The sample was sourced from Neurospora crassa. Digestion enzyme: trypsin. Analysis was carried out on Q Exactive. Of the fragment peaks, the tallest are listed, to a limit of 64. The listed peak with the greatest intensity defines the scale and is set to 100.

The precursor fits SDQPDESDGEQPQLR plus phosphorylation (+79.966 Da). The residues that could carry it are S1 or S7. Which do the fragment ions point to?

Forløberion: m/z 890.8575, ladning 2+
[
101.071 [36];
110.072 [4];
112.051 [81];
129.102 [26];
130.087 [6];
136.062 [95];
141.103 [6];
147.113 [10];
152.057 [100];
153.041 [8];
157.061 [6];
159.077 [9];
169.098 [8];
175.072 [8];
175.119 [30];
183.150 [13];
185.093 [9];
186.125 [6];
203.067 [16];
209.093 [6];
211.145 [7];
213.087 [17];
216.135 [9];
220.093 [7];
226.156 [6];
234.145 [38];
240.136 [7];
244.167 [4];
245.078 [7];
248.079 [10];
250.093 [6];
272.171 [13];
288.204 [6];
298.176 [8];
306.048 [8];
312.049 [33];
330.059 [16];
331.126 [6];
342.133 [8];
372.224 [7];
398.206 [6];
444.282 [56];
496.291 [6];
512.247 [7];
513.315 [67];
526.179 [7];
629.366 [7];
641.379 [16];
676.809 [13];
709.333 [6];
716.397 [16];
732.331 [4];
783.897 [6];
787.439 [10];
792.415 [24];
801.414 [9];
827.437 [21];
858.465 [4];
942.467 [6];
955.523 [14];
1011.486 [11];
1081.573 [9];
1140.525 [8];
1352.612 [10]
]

The modification sits at S7, so the peptide is SDQPDES(ph)DGEQPQLR. Looking at b2+ at 203.067 and b3+ at 331.126, the match is with S7, not with S1.

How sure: 0.99
What each peak is: 101.071 -> imm(Q), 175.072 -> a2+, 175.119 -> y1+, 203.067 -> b2+, 288.204 -> y2+, 331.126 -> b3+, 342.133 -> internal PDE, 496.291 -> y4-NH3+, 513.315 -> y4+, 526.179 -> b5-NH3+, 641.379 -> y5+, 676.809 -> y12-H3PO4++, 827.437 -> y7+, 942.467 -> y8+, 1011.486 -> y9-H3PO4+, 1140.525 -> y10-H3PO4+, 1352.612 -> y12-H3PO4+